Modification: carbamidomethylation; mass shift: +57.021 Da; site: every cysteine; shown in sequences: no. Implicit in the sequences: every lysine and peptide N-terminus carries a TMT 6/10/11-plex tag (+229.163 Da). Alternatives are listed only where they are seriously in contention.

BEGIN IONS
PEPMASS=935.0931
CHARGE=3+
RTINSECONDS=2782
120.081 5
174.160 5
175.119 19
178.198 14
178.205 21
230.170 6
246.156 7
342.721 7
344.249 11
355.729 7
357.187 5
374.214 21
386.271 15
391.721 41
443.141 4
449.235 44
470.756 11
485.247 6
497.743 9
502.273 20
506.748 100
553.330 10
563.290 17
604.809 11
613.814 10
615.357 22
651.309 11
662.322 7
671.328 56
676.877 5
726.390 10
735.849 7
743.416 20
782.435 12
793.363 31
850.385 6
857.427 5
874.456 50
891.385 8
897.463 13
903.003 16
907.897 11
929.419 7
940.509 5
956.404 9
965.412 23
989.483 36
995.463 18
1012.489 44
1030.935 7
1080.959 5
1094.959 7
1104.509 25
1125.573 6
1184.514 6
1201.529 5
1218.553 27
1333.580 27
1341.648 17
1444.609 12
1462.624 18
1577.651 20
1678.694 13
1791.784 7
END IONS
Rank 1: RPSPDDDLTDEDNDDMQLQAQR
Conf.: confident
Mods: only the fixed ones | Formula: C109[13C]4H180N33[15N]O47S | Cleavages seen: 17 of 21 | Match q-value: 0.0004 | Protein match: E3 ubiquitin-protein ligase NEDD4 (Nedd4, P46935) | Species: Mus musculus | Residues the ladder does not order: P2-D5, A20-Q21
Fragment annotation: 175.12 y1 | 230.17 cleaved tag | 357.19 y3-NH3 | 374.21 y3 | 386.27 b1 | 391.72 b5^2 | 443.14 int. PDDD | 449.24 b6^2 | 485.25 y4-NH3 | 497.74 b7-H2O^2 | 502.27 y4 | 506.75 b7^2 | 553.33 b3-NH3 | 563.29 b8^2 | 604.81 b9-H2O^2 | 613.81 b9^2 | 615.36 y5 | 662.32 b10-H2O^2 | 671.33 b10^2 | 726.39 y6-NH3 | 735.85 b11^2 | 743.42 y6 | 782.44 b5 | 793.36 b12^2 | 850.39 b13^2 | 857.43 y7-NH3 | 874.46 y7 | 897.46 b6 | 907.90 b14^2 | 929.42 prec-NH3^3 | 956.40 b15-H2O^2 | 965.41 b15^2 | 989.48 y8 | 995.46 b7-NH3 | 1012.49 b7 | 1030.94 b16^2 | 1094.96 b17^2 | 1104.51 y9 | 1125.57 b8 | 1201.53 y10-NH3 | 1218.55 y10 | 1333.58 y11 | 1341.65 b10 | 1444.61 y12-H2O | 1462.62 y12 | 1577.65 y13 | 1678.69 y14 | 1791.78 y15

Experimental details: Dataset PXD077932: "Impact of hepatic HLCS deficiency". Organism of origin: Mus musculus. Peptides were produced with trypsin as the protease. The spectra come from Orbitrap Fusion Lumos, and fragmentation was by HCD.